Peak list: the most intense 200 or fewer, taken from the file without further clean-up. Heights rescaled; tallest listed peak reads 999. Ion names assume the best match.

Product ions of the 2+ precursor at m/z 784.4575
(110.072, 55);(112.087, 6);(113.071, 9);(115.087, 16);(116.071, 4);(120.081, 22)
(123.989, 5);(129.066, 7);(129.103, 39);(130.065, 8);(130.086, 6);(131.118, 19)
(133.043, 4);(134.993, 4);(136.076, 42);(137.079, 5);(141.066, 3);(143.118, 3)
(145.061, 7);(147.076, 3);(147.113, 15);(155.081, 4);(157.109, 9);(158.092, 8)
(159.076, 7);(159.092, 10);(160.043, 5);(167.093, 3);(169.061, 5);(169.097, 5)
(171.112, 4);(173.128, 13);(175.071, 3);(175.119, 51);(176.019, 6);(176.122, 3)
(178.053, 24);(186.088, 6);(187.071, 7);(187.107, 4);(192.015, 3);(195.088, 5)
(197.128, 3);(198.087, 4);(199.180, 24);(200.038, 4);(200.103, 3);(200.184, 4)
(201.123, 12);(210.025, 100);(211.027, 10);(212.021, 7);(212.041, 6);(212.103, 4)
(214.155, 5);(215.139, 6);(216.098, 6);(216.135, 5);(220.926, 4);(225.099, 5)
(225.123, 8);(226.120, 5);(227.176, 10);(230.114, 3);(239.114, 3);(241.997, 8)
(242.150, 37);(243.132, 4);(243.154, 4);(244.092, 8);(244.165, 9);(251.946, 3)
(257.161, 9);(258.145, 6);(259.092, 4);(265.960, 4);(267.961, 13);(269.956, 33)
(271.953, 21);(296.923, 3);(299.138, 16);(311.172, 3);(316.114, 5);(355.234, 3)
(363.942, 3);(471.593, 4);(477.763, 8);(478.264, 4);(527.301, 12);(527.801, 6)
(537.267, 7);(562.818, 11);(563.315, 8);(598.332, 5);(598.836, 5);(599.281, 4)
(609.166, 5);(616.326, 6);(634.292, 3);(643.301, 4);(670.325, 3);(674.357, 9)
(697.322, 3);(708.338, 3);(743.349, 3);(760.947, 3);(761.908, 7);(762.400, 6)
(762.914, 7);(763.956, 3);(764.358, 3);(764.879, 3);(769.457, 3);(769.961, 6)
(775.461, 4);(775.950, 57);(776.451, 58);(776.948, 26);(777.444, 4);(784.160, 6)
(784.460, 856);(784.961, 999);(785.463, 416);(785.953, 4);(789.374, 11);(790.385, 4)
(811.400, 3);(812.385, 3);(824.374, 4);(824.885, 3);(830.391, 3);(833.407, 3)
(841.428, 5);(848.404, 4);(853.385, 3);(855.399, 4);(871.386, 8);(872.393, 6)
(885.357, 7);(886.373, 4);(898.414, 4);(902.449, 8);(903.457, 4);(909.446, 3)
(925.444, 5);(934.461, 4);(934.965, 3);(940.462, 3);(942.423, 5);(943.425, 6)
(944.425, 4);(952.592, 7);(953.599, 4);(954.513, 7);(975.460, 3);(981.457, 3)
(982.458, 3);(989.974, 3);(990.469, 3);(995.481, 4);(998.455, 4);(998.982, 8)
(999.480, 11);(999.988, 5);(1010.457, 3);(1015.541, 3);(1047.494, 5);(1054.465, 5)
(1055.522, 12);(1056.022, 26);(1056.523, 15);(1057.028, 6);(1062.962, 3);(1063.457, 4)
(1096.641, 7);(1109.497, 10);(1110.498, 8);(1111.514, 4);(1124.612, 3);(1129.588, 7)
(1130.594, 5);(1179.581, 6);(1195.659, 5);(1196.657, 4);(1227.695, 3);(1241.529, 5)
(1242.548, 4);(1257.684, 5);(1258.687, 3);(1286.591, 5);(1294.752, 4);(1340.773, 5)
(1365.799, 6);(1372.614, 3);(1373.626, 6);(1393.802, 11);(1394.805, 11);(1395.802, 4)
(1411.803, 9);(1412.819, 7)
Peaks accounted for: 175.119 [y1], 952.592 [y9], 1096.641 [y11], 1227.695 [y12], 1340.773 [y13], 1411.803 [y14], 616.326 [b6], 841.428 [b8], 954.513 [b9], 477.763 [b9++], 527.301 [b10++], 1124.612 [b11], 562.818 [b11++], 1195.659 [b12], 598.332 [b12++], 1294.752 [b13], 1393.802 [b14], 157.109 [y1-H2O], 158.092 [y1-NH3], 257.161 [y2-NH3], 1365.799 [a14], 775.461 [precursor-H2O++], 775.950 [precursor-NH3++], 784.460 [precursor++], 112.087 [immonium R-NH3], 176.122 [y1 isotope], 478.264 [b9++ isotope], 527.801 [b10++ isotope], 563.315 [b11++ isotope], 598.836 [b12++ isotope], 776.451 [precursor-NH3++ isotope], 776.948 [precursor-NH3++ 2nd isotope], 777.444 [precursor-NH3++ 3rd isotope], 784.961 [precursor++ isotope], 785.463 [precursor++ 2nd isotope], 953.599 [y9 isotope], 1196.657 [b12 isotope], 1394.805 [b14 isotope], 1395.802 [b14 2nd isotope]
Match: RALMGSPQLVAAVVR, firm, 99%
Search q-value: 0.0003 | Measured neutral mass: 1566.900 Da
Apparently also in the isolation window: LQLEETDHQKNLLDEELQR, 3+, precursor 784.40. Ions: 242.150 [b2], 355.234 [b3], 789.374 [y6], 1015.541 [y8], 1129.588 [y9], 1257.684 [y10]

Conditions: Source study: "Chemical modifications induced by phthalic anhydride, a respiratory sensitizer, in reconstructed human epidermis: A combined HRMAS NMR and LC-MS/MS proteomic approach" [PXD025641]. Sample organism: Homo sapiens. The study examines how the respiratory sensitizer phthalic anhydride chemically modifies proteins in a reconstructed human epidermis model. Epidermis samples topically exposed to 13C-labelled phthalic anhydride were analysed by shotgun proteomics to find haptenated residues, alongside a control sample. Experimental condition: material: reconstructed human epidermis. Enzyme: trypsin. The instrument in this experiment was Q Exactive HF.